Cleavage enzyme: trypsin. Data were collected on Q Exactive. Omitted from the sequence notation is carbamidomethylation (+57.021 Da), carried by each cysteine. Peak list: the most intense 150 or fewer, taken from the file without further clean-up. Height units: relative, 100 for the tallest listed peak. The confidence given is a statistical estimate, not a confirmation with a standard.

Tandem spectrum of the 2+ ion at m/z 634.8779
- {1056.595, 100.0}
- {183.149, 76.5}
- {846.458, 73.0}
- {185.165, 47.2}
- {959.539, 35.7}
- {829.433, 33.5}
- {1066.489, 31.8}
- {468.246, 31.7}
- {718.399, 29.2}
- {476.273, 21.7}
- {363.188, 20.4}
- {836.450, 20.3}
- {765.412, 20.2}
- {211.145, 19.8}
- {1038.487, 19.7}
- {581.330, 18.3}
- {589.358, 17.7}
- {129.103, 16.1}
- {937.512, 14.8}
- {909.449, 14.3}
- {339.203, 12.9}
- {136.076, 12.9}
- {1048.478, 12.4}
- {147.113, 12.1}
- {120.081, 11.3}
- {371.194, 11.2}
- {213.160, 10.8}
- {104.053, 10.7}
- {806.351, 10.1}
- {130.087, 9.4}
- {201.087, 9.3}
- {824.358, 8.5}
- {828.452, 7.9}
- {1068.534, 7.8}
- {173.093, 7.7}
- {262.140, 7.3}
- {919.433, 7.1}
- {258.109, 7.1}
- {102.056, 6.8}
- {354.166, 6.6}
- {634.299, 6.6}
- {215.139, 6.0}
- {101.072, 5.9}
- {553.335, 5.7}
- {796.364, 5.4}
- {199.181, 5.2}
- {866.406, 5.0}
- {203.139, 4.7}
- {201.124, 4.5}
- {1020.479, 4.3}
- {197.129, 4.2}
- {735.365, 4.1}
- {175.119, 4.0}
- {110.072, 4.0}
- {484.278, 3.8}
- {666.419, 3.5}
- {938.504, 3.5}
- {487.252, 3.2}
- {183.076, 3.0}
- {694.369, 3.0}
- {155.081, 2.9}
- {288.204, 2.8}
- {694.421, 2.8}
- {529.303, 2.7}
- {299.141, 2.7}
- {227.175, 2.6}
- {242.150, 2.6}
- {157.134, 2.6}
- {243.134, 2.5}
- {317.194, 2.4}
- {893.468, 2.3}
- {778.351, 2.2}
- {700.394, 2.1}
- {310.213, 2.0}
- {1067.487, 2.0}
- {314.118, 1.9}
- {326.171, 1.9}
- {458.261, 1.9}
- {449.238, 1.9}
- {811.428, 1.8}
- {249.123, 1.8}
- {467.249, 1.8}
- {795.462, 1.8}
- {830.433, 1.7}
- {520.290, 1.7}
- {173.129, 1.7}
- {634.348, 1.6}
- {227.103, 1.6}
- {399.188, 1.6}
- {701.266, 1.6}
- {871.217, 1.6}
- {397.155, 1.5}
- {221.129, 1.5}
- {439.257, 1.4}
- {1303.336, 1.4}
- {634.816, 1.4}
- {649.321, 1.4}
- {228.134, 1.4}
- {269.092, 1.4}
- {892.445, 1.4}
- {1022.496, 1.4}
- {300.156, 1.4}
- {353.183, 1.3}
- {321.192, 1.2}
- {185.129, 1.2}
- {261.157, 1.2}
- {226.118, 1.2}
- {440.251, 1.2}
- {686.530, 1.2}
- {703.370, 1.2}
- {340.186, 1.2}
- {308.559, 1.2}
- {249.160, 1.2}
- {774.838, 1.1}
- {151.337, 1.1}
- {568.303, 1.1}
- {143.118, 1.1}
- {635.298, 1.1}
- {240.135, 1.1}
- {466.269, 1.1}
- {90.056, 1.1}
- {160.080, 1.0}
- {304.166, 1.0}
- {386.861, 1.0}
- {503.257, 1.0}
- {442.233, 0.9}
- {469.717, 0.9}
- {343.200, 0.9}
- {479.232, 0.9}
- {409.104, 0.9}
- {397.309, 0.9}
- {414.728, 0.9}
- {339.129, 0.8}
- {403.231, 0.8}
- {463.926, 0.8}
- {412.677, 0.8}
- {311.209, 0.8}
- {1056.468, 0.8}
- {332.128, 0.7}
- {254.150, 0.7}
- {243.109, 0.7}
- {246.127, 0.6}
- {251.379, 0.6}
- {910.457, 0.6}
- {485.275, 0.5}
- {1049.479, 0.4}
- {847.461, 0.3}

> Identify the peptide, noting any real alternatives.
VLPIQEILTDK
Estimated probability: 99%
Alternative assignments: none close

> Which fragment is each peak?
mz,ion
101.07,immonium Q
102.06,immonium E
129.10,y1-H2O
130.09,y1-NH3
147.11,y1
183.15,int(LP-CO)
185.17,a2
197.13,int(LT-H2O)
199.18,int(IL-CO)
211.15,int(LP)
213.16,b2
215.14,int(LT)
227.18,int(IL)
242.15,int(IQ)
243.13,int(EI)
258.11,int(QE)
262.14,y2
310.21,b3
339.20,int(PIQ)
353.18,int(IQE-H2O)
363.19,y3
371.19,int(IQE)
414.73,y7-H2O++
458.26,y4-H2O
468.25,int(PIQE)
476.27,y4
484.28,int(IQEI)
520.29,y9-NH3++
581.33,int(PIQEI)
589.36,y5
700.39,y6-H2O
718.40,y6
828.45,y7-H2O
829.43,y7-NH3
830.43,y7-NH3 13C
846.46,y7
847.46,y7 13C
959.54,y8
1056.60,y9

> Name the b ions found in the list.
b2 and b3.

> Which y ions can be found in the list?
y1, y2, y3, y4, y5, y6, y7, y8 and y9.